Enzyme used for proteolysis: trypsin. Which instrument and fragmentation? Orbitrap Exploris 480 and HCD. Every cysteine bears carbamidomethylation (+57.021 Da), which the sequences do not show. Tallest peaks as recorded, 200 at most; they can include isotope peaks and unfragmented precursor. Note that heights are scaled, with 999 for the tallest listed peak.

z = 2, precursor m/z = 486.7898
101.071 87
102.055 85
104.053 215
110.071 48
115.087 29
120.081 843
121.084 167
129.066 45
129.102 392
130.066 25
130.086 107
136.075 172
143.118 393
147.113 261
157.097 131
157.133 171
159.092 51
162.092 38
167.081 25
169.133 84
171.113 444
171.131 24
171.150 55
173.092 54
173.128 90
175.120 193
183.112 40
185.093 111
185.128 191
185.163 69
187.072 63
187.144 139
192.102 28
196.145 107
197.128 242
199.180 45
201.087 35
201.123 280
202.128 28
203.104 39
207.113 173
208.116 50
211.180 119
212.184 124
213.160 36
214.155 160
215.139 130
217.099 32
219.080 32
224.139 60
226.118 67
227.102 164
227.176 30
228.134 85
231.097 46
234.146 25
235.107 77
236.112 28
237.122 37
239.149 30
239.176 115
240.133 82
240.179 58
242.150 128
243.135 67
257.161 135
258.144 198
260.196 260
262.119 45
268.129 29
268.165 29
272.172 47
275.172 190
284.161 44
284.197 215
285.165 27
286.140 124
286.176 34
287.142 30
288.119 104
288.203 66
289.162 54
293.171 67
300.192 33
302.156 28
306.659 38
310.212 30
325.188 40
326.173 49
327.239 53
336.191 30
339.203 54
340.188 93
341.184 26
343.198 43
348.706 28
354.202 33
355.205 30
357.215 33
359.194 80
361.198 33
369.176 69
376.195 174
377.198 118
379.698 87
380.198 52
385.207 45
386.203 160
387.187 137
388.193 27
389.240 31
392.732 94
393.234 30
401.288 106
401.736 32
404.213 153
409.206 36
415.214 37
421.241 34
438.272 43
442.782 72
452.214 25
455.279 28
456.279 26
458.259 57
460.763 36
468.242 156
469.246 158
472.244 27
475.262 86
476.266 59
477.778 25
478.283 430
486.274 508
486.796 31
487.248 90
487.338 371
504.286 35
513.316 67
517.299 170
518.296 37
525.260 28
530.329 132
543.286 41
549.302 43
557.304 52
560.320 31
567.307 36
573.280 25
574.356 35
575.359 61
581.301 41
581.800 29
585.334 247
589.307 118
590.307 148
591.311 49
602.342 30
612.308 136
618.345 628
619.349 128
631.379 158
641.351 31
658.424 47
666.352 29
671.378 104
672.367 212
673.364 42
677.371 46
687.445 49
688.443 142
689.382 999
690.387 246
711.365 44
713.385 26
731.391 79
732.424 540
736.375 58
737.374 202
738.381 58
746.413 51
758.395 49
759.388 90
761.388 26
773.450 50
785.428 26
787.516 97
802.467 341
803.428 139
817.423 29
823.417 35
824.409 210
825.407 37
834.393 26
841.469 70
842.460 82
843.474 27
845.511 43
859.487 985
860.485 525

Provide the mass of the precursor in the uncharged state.
It comes to 971.565 Da, via (m/z − 1.00728) × 2.

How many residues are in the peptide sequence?
A total of 9 residues.

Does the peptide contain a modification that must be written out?
No reportable modification.

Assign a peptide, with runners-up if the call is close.
LGLATLEQK, 99%

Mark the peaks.
101.071 [immonium Q], 102.055 [immonium E], 129.102 [y1-H2O], 130.086 [y1-NH3], 143.118 [a2], 147.113 [y1], 171.113 [b2], 242.150 [int GLA], 257.161 [y2-H2O], 258.144 [y2-NH3], 268.165 [int LAT-H2O], 275.172 [y2], 284.197 [b3], 286.176 [int LAT], 336.191 [y6-H2O++], 343.198 [int GLAT], 386.203 [y3-H2O], 387.187 [y3-NH3], 388.193 [y3-NH3 13C], 392.732 [y7-H2O++], 393.234 [y7-H2O++ 13C], 401.736 [y7++], 404.213 [y3], 421.241 [y8-H2O++], 438.272 [b5-H2O], 517.299 [y4], 618.345 [y5], 619.349 [y5 13C], 671.378 [y6-H2O], 689.382 [y6], 690.387 [y6 13C], 802.467 [y7], 841.469 [y8-H2O], 842.460 [y8-NH3], 859.487 [y8], 860.485 [y8 13C]
Probably co-isolated: FSFNVSGGR (2+), giving 175.120 [y1], 235.107 [b2], 289.162 [y3], 376.195 [y4], 475.262 [y5], 589.307 [y6], 736.375 [y7]